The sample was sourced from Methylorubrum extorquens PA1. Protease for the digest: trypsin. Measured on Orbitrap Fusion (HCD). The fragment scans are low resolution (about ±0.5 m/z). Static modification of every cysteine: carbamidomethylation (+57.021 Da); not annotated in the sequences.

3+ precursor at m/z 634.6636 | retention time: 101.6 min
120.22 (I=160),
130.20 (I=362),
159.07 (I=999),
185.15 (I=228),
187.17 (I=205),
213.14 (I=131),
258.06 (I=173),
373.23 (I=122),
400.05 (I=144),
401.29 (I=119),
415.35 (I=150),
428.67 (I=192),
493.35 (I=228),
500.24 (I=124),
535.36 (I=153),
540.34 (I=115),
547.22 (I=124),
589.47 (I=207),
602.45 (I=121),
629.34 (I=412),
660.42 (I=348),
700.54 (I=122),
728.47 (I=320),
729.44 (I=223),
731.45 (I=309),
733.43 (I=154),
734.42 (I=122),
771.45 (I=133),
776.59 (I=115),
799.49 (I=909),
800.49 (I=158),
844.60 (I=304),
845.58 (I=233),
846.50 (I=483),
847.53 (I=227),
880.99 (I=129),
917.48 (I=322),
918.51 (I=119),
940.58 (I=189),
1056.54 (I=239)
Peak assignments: 187.17 (y3(2+)), 589.47 (y5), 660.42 (y6), 846.50 (y7), 917.48 (y8), 500.24 (b4), 629.34 (b5), 728.47 (b6), 799.49 (b7), 493.35 (b8(2+)), 1056.54 (b9), 771.45 (a7), 373.23 (y3 or a3), 159.07 (immonium W), 800.49 (b7 iso1), 847.53 (y7 iso1), 918.51 (y8 iso1)
Sequences that fit:
1. RDEVEVAWAWADTLLK	0.99
Molecular formula: C87H132N22O26
Monoisotopic mass: 1900.9683 Da
Explained intensity: 58%
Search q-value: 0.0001
Organism: Methylorubrum extorquens